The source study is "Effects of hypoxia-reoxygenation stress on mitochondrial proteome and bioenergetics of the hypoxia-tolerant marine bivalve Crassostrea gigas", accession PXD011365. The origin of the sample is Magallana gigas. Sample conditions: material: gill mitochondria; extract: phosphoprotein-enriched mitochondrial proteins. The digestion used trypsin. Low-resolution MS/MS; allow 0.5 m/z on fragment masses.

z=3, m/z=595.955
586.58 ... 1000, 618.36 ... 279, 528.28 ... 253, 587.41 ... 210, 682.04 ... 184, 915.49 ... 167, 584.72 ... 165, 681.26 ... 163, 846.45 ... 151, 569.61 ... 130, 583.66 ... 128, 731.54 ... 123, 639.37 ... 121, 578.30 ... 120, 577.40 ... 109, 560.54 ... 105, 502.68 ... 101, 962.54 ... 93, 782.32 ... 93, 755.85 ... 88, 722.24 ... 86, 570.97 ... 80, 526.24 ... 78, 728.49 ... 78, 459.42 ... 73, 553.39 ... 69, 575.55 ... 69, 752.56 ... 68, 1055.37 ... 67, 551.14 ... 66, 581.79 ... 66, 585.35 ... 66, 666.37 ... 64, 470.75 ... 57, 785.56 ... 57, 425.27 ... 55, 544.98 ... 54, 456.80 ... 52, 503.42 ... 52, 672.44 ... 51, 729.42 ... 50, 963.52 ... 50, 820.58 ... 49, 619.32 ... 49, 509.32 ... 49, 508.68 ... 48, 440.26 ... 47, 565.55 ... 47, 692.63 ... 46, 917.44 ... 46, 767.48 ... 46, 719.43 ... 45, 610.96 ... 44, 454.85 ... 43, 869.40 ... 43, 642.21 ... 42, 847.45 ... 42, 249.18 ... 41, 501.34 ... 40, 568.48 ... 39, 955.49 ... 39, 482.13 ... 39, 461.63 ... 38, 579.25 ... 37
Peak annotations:
425.27: b(4)
459.42: y(9)^2+
470.75: b(9)^2+
502.68: y(10)^2+
528.28: b(10)^2+
584.72: b(11)^2+
618.36: y(6)
619.32: y(6) M+1
681.26: y(13)^2+
728.49: b(14)^2+
731.54: y(7)
782.32: b(7)
820.58: b(16)^2+
846.45: y(8)
847.45: y(8) M+1
869.40: b(8)
917.44: y(9)
1055.37: b(10)
Rank 1: ATDHDEISADIDTALAK
Match confidence: very strong, 99%
Chemical formula: C74H120N20O31
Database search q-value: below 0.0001
Protein: SLIT-ROBO Rho GTPase-activating protein 1 (CGI_10021472, K1Q0J3)
Protein's organism: Magallana gigas
Stretches of unproven order: A1-H4, D5-I7, D12-A14, L15-A16